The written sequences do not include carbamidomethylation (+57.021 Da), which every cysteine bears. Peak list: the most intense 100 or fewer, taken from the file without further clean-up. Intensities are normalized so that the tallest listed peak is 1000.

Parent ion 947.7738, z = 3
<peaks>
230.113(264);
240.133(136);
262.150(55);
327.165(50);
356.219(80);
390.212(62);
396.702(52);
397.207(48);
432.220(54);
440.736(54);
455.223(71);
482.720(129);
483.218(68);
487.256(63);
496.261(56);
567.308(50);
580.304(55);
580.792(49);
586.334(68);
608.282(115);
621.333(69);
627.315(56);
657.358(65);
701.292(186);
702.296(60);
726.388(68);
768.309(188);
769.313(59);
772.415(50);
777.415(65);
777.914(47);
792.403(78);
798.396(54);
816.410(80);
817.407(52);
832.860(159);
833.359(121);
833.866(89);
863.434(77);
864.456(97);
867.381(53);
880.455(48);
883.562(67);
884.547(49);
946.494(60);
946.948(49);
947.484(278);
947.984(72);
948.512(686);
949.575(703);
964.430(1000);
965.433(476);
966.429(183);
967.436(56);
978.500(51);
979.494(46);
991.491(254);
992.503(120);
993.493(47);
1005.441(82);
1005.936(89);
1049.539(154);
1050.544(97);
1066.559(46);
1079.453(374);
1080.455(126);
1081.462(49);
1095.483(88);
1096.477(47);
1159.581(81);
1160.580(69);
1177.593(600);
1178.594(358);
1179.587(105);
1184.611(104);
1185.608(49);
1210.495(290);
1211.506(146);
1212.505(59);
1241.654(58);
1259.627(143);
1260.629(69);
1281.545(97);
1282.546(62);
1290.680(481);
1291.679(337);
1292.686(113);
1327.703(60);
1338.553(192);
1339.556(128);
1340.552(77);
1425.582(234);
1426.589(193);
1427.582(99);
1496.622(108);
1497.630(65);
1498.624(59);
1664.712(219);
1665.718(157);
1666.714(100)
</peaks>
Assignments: y2 at 262.15, y3 at 390.21, y5 at 608.28, y6 at 768.31, y7 at 867.38, y8 at 964.43, y8 2+ at 482.72, y9 at 1079.45, y10 at 1210.50, y11 at 1281.55, y12 at 1338.55, y13 at 1425.58, y14 at 1496.62, y16 at 1664.71, y16 2+ at 832.86, b9 at 864.46, b10 at 978.50, b11 at 1049.54, b12 at 1177.59, b18 2+ at 816.41, b12-H2O at 1159.58, b12-H2O 2+ at 580.30, b12-NH3 2+ at 580.79, internal-AAS at 230.11, internal-PAA at 240.13, internal-PAAS at 327.17, internal-PAASGA at 455.22, y8 2+ 13C at 483.22, y6 13C at 769.31, y16 2+ 13C at 833.36, y16 2+ 13C2 at 833.87, y8 13C at 965.43, y8 13C2 at 966.43, y8 13C3 at 967.44, b11 13C at 1050.54, y9 13C at 1080.46, y9 13C2 at 1081.46, b12-H2O 13C at 1160.58, b12 13C at 1178.59, y10 13C at 1211.51, y10 13C2 at 1212.51, y11 13C at 1282.55, y12 13C at 1339.56, y12 13C2 at 1340.55, y13 13C at 1426.59, y13 13C2 at 1427.58, y14 13C at 1497.63, y14 13C2 at 1498.62, y16 13C at 1665.72, y16 13C2 at 1666.71
Ranking:
1. SVPAHGTTLNAQPAASGAMDPVCSMQSR, probability 99%
Elemental formula: C115H189N37O41S3; Calculated mass: 2840.3004 Da; Share of listed intensity explained: 58%; Protein: Ataxin-7 (ATXN7, O15265); Position in protein: 617-644; Protein's organism: Homo sapiens; Observed mass: 2840.300 Da; Order not shown by the fragments: S1-L9, P13-A14, S24-M25, S27-R28

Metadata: Sample origin: Homo sapiens. Sample details: strain: K562; treatment: none (nuclear proteome); extract: nuclear extract, FASP digest; method: label-free, SAX fractionation; fraction: SAX pH 11. Proteins were digested with trypsin. Fragmented using HCD.